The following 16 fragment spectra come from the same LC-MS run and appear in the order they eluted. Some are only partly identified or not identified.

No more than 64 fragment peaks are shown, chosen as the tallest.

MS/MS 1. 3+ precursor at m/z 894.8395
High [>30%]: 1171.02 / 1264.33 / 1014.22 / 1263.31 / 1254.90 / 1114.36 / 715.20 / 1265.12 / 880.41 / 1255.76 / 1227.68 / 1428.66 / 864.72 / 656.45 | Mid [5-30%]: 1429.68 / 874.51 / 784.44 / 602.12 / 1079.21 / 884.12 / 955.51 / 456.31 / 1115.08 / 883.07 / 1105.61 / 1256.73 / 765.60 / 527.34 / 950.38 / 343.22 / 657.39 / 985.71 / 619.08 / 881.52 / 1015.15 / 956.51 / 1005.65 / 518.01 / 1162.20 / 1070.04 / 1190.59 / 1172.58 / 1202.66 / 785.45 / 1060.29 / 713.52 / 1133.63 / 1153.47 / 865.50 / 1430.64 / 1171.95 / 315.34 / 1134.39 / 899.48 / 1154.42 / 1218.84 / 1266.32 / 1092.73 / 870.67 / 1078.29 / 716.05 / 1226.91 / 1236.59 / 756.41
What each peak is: [(1202.66, "y(8)"), (602.12, "y(8)^2"), (1428.66, "y(10) +PE"), (715.20, "y(10)^2"), (765.60, "y(11)^2 +T"), (864.72, "y(13)^2 +PT"), (950.38, "y(15)^2 +NG"), (985.71, "y(16)^2 +A"), (1014.22, "y(17)^2 +G"), (1114.36, "y(19)^2 +AE"), (1171.02, "y(20)^2 +I"), (343.22, "b(1) +(tmt)-I"), (456.31, "b(2) +I"), (527.34, "b(3) +A"), (656.45, "b(4) +E"), (713.52, "b(5) +G"), (784.44, "b(6) +A"), (955.51, "b(8) +NG"), (1153.47, "b(10) +PT"), (1060.29, "b(17)^2"), (1133.63, "b(18)^2 +F"), (1190.59, "b(19)^2 +L"), (1254.90, "b(20)^2 +E"), (884.12, "y(14)-H2O^2"), (880.41, "b(7)-H2O"), (1236.59, "b(11)-H2O"), (619.08, "b(11)-H2O^2"), (315.34, "a(1)"), (1070.04, "y(18)-NH3^2 or y(18)-H2O^2"), (657.39, "b(4)+i"), (785.45, "b(6)+i"), (881.52, "b(7)-H2O+i"), (956.51, "b(8)+i"), (1154.42, "b(10)+i"), (1429.68, "y(10)+i")]
Match: (tmt)-IIAEGANGPTTPEAD(-h2o)K(tmt)IFLER (confidence 75%); or (tmt)-IIAEGANGPTTPE(-h2o)ADK(tmt)IFLER (confidence 5%); or none of these (confidence 20%)
Positional isomers that this scan does not fully resolve.

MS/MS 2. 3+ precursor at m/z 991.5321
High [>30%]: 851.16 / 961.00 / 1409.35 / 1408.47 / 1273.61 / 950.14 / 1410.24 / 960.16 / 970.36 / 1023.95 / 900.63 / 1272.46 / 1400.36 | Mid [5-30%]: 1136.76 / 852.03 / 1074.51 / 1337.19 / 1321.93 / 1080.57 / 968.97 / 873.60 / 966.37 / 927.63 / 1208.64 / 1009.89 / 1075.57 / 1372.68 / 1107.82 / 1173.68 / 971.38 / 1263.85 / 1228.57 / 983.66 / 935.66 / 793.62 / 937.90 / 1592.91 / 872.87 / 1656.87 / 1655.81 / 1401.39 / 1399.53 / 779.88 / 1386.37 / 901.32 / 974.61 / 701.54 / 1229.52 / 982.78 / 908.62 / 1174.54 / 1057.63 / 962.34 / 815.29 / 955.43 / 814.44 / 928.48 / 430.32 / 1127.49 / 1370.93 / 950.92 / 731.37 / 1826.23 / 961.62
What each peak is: [(814.44, "y(8)"), (927.63, "y(9) +L"), (1074.51, "y(10) +F"), (1173.68, "y(11) +V"), (872.87, "y(14)^2 +K(tmt)DV"), (937.90, "y(15)^2 +E"), (966.37, "y(16)^2 +G"), (1009.89, "y(17)^2 +S"), (1107.82, "y(19)^2 +PV"), (1337.19, "y(24)^2"), (430.32, "b(2) +(tmt)-AE"), (955.43, "b(8)"), (1228.57, "b(11) +SGE"), (793.62, "b(12)^2 +K(tmt)"), (851.16, "b(13)^2 +D"), (900.63, "b(14)^2 +V"), (950.14, "b(15)^2 +V"), (1023.95, "b(16)^2 +F"), (1080.57, "b(17)^2 +L"), (1136.76, "b(18)^2 +I"), (1321.93, "b(22)^2"), (1399.53, "b(24)^2 +GV"), (731.37, "a(6)"), (1272.46, "y(23)^2 or y(12)"), (928.48, "y(9)+i"), (1075.57, "y(10)+i"), (1174.54, "y(11)+i"), (1229.52, "b(11)+i")]
Match: (tmt)-AEQGSGPVSGEK(tmt)DVVFLID(-h2o)GSEGVR (confidence 45%); or (tmt)-AEQGSGPVSGEK(tmt)DVVFLIDGSE(-h2o)GVR (confidence 25%); or (tmt)-AEQGSGPVSGEK(tmt)DVVFLIDGS(-h2o)EGVR (confidence 20%)
Positional isomers that this scan does not fully resolve.

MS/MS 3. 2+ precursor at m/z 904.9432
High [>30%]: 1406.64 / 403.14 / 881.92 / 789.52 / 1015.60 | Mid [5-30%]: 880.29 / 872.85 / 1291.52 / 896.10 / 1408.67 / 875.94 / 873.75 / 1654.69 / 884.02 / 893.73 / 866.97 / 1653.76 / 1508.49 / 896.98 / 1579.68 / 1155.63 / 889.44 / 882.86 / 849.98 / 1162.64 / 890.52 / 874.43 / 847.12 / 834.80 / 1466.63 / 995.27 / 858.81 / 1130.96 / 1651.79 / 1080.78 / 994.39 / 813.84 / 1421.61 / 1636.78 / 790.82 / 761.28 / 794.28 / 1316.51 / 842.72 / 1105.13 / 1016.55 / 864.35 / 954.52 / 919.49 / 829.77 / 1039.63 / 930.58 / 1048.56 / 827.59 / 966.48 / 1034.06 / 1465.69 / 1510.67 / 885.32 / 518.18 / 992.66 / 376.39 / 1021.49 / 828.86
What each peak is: nothing assigned
Match: no reliable match

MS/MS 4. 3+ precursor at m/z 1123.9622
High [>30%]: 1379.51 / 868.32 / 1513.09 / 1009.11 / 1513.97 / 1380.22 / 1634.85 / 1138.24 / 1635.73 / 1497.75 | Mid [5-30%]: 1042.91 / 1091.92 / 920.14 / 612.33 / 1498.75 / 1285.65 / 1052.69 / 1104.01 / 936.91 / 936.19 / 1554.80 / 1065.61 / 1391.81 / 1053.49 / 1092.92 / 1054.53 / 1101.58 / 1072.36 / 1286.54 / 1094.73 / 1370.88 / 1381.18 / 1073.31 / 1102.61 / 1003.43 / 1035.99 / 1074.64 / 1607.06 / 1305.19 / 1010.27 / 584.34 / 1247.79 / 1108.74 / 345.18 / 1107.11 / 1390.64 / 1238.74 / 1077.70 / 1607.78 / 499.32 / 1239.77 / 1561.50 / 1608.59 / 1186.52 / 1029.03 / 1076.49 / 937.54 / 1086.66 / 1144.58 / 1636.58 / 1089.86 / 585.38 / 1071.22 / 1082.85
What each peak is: [(1186.52, "y(10)"), (1285.65, "y(11) +V"), (1497.75, "y(13) +PD"), (1634.85, "y(14) +H"), (1089.86, "y(17)^2 +AK(tmt)D"), (1138.24, "y(18)^2 +P"), (1379.51, "y(23)^2"), (920.14, "y(23)^3"), (1513.09, "y(26)^2 +PGI"), (1009.11, "y(26)^3"), (345.18, "b(1) +(tmt)-D"), (499.32, "b(3) +PG"), (612.33, "b(4) +I"), (1094.73, "b(9)"), (868.32, "b(13)^2"), (936.91, "b(14)^2 +H"), (1042.91, "b(16)^2 +PD"), (1091.92, "b(17)^2 +V"), (1554.80, "b(25)^2"), (1065.61, "b(26)^3 +S"), (1076.49, "b(9)-H2O"), (584.34, "a(4) or y(15)^3"), (1286.54, "y(11)+i"), (1498.75, "y(13)+i"), (1635.73, "y(14)+i")]
Match: (tmt)-DPGIPGQSIPAK(tmt)DHPDVLTVQLQLESR at M+1 (confidence 75%); or (tmt)-DPGIPGQSIPAK(tmt)DHPDVLTVQLQ(deam)LESR (confidence 5%); or (tmt)-DPGIPGQSIPAK(tmt)DHPDVLTVQ(deam)LQLESR (confidence 5%)
The 1 Da shift has two readings: isotope or deamidation.

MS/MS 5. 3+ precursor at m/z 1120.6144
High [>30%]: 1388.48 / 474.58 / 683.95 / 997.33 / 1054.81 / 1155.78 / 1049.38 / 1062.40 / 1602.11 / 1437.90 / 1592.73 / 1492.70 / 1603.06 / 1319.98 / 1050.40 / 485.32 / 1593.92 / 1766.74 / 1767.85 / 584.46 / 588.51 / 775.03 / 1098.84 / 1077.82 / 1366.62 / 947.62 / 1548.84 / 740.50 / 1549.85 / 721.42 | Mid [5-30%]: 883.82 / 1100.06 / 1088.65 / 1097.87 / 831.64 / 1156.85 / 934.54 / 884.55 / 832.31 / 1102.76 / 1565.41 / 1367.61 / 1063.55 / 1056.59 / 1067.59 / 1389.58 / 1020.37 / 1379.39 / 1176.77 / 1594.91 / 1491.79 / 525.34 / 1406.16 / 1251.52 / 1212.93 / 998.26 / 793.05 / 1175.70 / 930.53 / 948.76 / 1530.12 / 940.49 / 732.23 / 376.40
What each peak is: [(376.40, "y(1) +K(tmt)"), (947.62, "y(4) +TLK(tmt)"), (1062.40, "y(5) +D"), (1175.70, "y(6) +I"), (588.51, "y(6)^2"), (1491.79, "y(9) +SND"), (1548.84, "y(10) +G"), (775.03, "y(10)^2"), (1766.74, "y(12) +SM"), (883.82, "y(12)^2"), (940.49, "y(13)^2 +I"), (997.33, "y(14)^2 +L"), (1054.81, "y(15)^2 +D"), (1155.78, "y(17)^2 +SD"), (1212.93, "y(18)^2 +D"), (1319.98, "y(20)^2 +NV"), (1388.48, "y(21)^2 +H"), (1437.90, "y(22)^2 +V"), (1530.12, "y(24)^2 +AI"), (1020.37, "y(24)^3"), (485.32, "b(3) +(tmt)-AAI"), (584.46, "b(4) +V"), (721.42, "b(5) +H"), (1049.38, "b(8) +NVD"), (525.34, "b(8)^2"), (1251.52, "b(10) +SD"), (1366.62, "b(11) +D"), (683.95, "b(11)^2"), (740.50, "b(12)^2 +L"), (1592.73, "b(13) +I"), (1492.70, "b(24)^2"), (930.53, "y(4)-NH3"), (1379.39, "y(21)-H2O^2"), (934.54, "b(7) or b(16)^2"), (948.76, "y(4)+i"), (1050.40, "b(8)+i"), (1063.55, "y(5)+i"), (1367.61, "b(11)+i"), (1549.85, "y(10)+i"), (1593.92, "b(13)+i"), (1767.85, "y(12)+i")]
Match: (tmt)-AAIVHNVDSDDLISMGSNDIDTLK(tmt)K(tmt) at M+1 (confidence 98%)
Modified residues: a TMT 6/10/11-plex tag on the N-terminus, a TMT 6/10/11-plex tag on K24 and a TMT 6/10/11-plex tag on K25; Elemental formula: C136[13C]12H247N34[15N]3O48S; Theoretical neutral mass: 3357.8059 Da

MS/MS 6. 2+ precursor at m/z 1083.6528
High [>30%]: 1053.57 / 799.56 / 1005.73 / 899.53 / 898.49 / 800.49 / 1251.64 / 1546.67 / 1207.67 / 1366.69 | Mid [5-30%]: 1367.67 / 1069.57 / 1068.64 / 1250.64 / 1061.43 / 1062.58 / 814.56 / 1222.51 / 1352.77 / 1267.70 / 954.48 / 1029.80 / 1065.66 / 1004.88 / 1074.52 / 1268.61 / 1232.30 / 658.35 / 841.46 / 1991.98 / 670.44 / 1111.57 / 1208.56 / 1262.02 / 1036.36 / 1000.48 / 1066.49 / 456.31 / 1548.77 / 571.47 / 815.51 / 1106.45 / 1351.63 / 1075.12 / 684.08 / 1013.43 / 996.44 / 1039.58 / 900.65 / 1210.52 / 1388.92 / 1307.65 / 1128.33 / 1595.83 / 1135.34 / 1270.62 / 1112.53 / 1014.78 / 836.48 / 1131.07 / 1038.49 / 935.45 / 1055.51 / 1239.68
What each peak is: [(571.47, "y(5)"), (814.56, "y(7) +SR"), (1267.70, "y(12)"), (1366.69, "y(13) +V"), (684.08, "y(13)^2"), (456.31, "b(2) +(tmt)-LL"), (670.44, "b(4) +TL"), (799.56, "b(5) +E"), (898.49, "b(6) +V"), (1351.63, "b(11)"), (1250.64, "y(12)-NH3"), (996.44, "y(9)-H2O or b(17)^2"), (800.49, "b(5)+i"), (815.51, "y(7)+i"), (1268.61, "y(12)+i"), (1367.67, "y(13)+i")]
Match: (tmt)-LLTLEVPGVAESRPSVLR at M+1 (confidence 99%)
Modified residues: a TMT 6/10/11-plex tag on the N-terminus; Elemental formula: C94[13C]4H170N25[15N]O28; Theoretical neutral mass: 2164.2782 Da

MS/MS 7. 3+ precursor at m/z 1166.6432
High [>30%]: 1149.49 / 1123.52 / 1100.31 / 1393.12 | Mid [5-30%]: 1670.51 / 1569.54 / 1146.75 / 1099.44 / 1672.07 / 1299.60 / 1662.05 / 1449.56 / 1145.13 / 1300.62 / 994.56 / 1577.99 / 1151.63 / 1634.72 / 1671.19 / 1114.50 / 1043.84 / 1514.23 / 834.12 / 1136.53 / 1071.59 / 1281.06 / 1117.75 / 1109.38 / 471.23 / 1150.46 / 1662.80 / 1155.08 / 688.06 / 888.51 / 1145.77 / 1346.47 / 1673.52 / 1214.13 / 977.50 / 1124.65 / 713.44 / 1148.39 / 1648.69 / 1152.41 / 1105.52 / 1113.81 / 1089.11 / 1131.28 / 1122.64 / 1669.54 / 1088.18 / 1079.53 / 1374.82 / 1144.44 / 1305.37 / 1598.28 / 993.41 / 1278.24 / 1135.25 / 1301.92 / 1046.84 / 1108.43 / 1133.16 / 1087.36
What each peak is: [(888.51, "y(5)"), (1374.82, "y(7) +K(tmt)E"), (688.06, "y(7)^2"), (834.12, "y(9)^2 +YE"), (1099.44, "y(14)^2"), (1214.13, "y(16)^2 +LD"), (1393.12, "y(19)^2 +TEQ"), (1449.56, "y(20)^2 +I"), (1514.23, "y(21)^2 +E"), (1577.99, "y(22)^2 +Q"), (471.23, "b(2) +(tmt)-IQ"), (713.44, "b(4) +EI"), (1071.59, "b(7) +TEQ"), (1299.60, "b(9) +LD"), (1305.37, "b(18)^2"), (1662.05, "b(22)^2"), (1108.43, "b(22)^3"), (1300.62, "b(9)+i")]
Match: (tmt)-IQEITEQLDITTSEYEK(tmt)EK(tmt)LNER at M+1 (confidence 70%); or none of these (confidence 30%)

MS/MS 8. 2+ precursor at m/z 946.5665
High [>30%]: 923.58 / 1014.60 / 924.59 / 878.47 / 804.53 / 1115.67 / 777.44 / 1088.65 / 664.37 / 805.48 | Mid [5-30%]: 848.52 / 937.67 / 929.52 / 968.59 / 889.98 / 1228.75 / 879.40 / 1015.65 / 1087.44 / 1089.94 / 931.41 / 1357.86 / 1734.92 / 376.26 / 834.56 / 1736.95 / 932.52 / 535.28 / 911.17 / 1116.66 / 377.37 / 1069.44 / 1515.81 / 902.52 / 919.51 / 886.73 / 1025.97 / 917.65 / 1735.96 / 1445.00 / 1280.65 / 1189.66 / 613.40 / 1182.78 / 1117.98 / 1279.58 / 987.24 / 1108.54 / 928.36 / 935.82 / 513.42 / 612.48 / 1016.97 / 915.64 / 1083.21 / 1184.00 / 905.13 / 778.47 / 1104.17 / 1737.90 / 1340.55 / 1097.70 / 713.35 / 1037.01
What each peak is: [(376.26, "y(1) +K(tmt)"), (804.53, "y(5)"), (917.65, "y(6) +I"), (1014.60, "y(7) +P"), (1115.67, "y(8) +T"), (1228.75, "y(9) +I"), (1357.86, "y(10) +E"), (1515.81, "y(12) +AS"), (535.28, "b(3) +(tmt)-FAS"), (664.37, "b(4) +E"), (777.44, "b(5) +I"), (878.47, "b(6) +T"), (1088.65, "b(8) +PI"), (1189.66, "b(9) +T"), (1097.70, "y(8)-H2O"), (937.67, "parent-H2O^2"), (778.47, "b(5)+i"), (879.40, "b(6)+i"), (1015.65, "y(7)+i"), (1116.66, "y(8)+i")]
Match: (tmt)-FASEITPITIS(fo)VK(tmt) (confidence 80%); or none of these (confidence 20%)

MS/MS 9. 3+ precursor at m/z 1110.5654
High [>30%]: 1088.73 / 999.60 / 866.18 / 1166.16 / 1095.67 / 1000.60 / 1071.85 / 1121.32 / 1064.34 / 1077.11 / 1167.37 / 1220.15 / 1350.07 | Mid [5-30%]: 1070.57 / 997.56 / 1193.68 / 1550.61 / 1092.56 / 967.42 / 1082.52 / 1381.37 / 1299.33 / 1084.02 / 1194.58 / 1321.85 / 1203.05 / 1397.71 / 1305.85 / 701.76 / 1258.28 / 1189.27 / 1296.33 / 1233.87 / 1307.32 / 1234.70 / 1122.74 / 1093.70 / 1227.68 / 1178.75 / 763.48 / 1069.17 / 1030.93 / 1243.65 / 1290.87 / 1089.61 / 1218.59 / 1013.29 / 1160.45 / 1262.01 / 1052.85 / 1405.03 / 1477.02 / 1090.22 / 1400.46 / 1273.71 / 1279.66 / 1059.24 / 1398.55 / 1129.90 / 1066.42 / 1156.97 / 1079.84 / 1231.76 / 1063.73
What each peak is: [(999.60, "y(7)"), (1070.57, "y(8) +A"), (1233.87, "y(9) +Y"), (1350.07, "y(22)^2"), (1273.71, "b(9)"), (1299.33, "b(22)^2"), (1121.32, "b(18)-H2O^2"), (1000.60, "y(7)+i"), (1234.70, "y(9)+i")]
Match: (tmt)-VEGDTC(nem)SLNEFSITGSTYAPIGEVQK(tmt) at M+1 (confidence 60%); or none of these (confidence 40%)

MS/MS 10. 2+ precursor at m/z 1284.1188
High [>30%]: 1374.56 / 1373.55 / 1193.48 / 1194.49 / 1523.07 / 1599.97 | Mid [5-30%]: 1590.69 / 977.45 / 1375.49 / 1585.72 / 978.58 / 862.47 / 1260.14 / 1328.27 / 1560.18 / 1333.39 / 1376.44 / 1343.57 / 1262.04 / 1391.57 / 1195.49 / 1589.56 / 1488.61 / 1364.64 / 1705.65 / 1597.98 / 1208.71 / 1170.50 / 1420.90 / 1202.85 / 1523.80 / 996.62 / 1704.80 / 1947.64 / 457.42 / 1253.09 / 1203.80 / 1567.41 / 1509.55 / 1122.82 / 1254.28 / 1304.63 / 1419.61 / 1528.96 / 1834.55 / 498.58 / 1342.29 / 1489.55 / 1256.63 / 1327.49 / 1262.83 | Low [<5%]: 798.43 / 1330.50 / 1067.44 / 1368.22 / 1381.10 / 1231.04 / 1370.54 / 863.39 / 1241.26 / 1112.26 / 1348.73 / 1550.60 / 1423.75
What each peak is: [(1373.55, "y(11)"), (1488.61, "y(12) +D"), (1589.56, "y(13) +T"), (1704.80, "y(14) +D"), (457.42, "b(2) +(tmt)-VQ"), (862.47, "b(5) +YLE"), (977.45, "b(6) +D"), (1193.48, "b(8) +TD"), (1419.61, "b(10)-H2O"), (863.39, "b(5)+i"), (978.58, "b(6)+i"), (1194.49, "b(8)+i"), (1489.55, "y(12)+i"), (1705.65, "y(14)+i")]
Match: (tmt)-VQYLEDTDPFAC(nem)ANFPEPR at M+1 (confidence 75%); or none of these (confidence 25%)

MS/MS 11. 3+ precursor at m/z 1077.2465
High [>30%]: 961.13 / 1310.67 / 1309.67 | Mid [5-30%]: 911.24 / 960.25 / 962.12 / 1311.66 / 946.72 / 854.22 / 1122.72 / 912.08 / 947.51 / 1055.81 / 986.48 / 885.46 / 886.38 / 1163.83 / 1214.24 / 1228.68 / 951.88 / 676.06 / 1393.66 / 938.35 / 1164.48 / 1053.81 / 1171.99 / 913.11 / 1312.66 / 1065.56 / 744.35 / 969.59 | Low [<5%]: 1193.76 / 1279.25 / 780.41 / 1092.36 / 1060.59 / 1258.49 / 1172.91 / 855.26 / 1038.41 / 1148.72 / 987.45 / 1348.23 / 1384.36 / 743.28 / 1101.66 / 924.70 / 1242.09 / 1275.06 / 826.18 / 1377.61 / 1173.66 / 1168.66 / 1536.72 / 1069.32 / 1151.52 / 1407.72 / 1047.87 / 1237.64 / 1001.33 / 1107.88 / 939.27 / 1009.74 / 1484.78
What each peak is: nothing assigned
Match: unassigned

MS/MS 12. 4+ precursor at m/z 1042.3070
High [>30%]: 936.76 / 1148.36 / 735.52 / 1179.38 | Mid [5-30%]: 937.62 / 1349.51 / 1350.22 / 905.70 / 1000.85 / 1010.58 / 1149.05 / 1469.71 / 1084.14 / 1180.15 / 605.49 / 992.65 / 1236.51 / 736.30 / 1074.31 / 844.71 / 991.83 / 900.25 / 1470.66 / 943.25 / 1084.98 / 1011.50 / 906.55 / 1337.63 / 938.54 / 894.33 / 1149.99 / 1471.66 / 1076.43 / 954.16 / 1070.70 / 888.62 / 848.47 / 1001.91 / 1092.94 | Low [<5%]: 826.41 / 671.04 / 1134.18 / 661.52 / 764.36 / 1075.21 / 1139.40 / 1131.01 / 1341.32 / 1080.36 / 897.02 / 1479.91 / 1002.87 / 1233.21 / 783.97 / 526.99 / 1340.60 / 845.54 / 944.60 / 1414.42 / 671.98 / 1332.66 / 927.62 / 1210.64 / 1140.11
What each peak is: nothing assigned
Match: not identified

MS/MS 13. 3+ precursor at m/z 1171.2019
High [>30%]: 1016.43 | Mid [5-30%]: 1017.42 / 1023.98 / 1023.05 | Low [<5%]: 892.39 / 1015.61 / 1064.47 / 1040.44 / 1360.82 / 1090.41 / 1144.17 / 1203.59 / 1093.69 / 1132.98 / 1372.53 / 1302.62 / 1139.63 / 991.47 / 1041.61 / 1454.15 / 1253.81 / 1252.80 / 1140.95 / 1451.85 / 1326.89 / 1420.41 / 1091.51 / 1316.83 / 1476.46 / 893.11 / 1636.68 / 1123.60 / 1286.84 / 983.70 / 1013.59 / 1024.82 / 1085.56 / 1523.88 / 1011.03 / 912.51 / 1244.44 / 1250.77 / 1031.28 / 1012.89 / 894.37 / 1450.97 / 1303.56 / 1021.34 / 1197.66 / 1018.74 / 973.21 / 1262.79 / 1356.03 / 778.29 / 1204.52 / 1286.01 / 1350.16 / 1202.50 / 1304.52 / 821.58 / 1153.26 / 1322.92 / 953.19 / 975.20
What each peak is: [(1093.69, "y(18)^2"), (1454.15, "y(25)^2"), (991.47, "y(8)-NH3")]
Match: (tmt)-Q(deam)LMAHSSHDSAIDTDSMEWETEVVEFER at M+2 (confidence 35%); or (tmt)-QLMAHSSHDSAIDTDSMEWETEVVEFER at M+3 (confidence 20%); or (tmt)-GGSGGGGVSSGGGSRGGSSSGGGSRGGSSSGGGGYSSGGGSR at M+3 (confidence 15%); or none of these (confidence 30%)

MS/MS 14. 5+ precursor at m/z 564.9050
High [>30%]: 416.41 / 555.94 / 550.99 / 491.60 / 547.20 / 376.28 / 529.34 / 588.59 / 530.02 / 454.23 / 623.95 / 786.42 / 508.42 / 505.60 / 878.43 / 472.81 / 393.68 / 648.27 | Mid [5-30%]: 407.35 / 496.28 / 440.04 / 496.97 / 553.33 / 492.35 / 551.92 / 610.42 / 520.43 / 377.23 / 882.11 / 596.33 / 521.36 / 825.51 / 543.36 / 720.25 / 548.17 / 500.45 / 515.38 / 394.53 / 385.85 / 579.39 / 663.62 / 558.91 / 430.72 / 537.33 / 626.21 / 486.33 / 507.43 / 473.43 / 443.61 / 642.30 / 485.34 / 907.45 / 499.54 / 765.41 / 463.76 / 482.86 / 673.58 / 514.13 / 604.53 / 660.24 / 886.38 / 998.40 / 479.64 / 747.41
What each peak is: [(376.28, "y(1) +K(tmt)"), (416.41, "y(6)^2"), (472.81, "y(7)^2 +I"), (529.34, "y(8)^2 +L"), (492.35, "b(2) +(tmt)-VY"), (765.41, "b(5) +EGS"), (878.43, "b(6) +I"), (825.51, "b(12)^2"), (882.11, "b(13)^2 +I"), (747.41, "b(5)-H2O")]
Match: (tmt)-VYEGSILEADC(nem)DILIPAASEK(tmt) at M+1 (confidence 90%)
Modified residues: a TMT 6/10/11-plex tag on the N-terminus, N-ethylmaleimide on C11 and a TMT 6/10/11-plex tag on K21; Elemental formula: C120[13C]8H205N25[15N]2O41S; Theoretical neutral mass: 2818.4716 Da

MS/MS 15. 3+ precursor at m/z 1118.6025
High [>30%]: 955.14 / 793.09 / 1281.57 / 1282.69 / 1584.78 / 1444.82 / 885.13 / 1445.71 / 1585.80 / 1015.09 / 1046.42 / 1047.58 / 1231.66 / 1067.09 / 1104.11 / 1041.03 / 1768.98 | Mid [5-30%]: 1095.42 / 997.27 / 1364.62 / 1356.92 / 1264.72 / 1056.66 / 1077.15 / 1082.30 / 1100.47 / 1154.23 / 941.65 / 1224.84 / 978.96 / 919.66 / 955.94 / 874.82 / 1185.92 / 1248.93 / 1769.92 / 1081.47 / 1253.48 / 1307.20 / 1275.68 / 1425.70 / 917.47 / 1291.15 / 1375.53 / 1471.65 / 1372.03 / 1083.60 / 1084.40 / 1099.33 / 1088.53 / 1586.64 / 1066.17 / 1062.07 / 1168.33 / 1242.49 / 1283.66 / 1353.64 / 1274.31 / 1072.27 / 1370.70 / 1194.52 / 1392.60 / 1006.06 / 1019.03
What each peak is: [(1281.57, "y(9)"), (1444.82, "y(10) +Y"), (1768.98, "y(13) +PQV"), (885.13, "y(13)^2"), (941.65, "y(14)^2 +L"), (1041.03, "y(16)^2 +AQ"), (1154.23, "y(18)^2 +PE"), (1425.70, "b(23)^2"), (1264.72, "y(9)-NH3"), (1282.69, "y(9)+i"), (1445.71, "y(10)+i"), (1769.92, "y(13)+i")]
Match: (tmt)-TVLELM(ox)N(deam)PEAQLPQVYPFAADLYQK(tmt) (confidence 35%); or (tmt)-TVLELM(ox)NPEAQLPQVYPFAADLYQ(deam)K(tmt) (confidence 10%); or (tmt)-TVLELM(ox)NPEAQLPQ(deam)VYPFAADLYQK(tmt) (confidence 5%); or none of these (confidence 50%)
Positional isomers that this scan does not fully resolve.

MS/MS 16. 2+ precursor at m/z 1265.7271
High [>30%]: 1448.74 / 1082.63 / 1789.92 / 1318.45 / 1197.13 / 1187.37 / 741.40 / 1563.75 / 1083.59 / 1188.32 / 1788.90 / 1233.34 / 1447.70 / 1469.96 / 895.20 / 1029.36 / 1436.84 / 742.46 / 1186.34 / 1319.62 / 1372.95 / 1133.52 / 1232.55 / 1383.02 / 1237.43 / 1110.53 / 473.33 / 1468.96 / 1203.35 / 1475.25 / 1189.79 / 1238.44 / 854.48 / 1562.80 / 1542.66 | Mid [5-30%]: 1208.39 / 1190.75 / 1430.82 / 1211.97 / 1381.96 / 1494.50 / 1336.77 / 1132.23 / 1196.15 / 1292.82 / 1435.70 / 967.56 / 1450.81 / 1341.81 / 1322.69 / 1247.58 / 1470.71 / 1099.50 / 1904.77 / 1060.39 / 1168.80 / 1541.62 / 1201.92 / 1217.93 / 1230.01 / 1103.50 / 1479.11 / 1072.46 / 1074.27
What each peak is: [(473.33, "y(2) +PK(tmt)"), (1189.79, "y(5) +C(nem)K(tmt)M"), (1447.70, "y(7) +EE"), (1562.80, "y(8) +D"), (1788.90, "y(10) +LL"), (895.20, "y(10)^2"), (741.40, "b(5)"), (854.48, "b(6) +L"), (967.56, "b(7) +L"), (1082.63, "b(8) +D"), (1322.69, "b(10)-H2O"), (1083.59, "b(8)+i"), (1190.75, "y(5)+i")]
Match: (tmt)-LGILDLLDEEC(nem)K(tmt)MPK(tmt) at M+1 (confidence 99%)
Modified residues: a TMT 6/10/11-plex tag on the N-terminus, N-ethylmaleimide on C11, a TMT 6/10/11-plex tag on K12 and a TMT 6/10/11-plex tag on K15; Elemental formula: C105[13C]12H196N21[15N]3O32S2; Theoretical neutral mass: 2528.4203 Da

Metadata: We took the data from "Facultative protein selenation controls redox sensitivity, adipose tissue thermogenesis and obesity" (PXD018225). Sample from Mus musculus. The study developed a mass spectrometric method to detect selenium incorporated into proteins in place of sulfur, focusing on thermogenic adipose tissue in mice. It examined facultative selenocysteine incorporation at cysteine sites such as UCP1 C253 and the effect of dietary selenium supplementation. Cleavage enzyme: trypsin. The mass spectrometer used was LTQ Orbitrap Velos, with CID as the fragmentation method. Fragment m/z values are accurate only to about 0.5.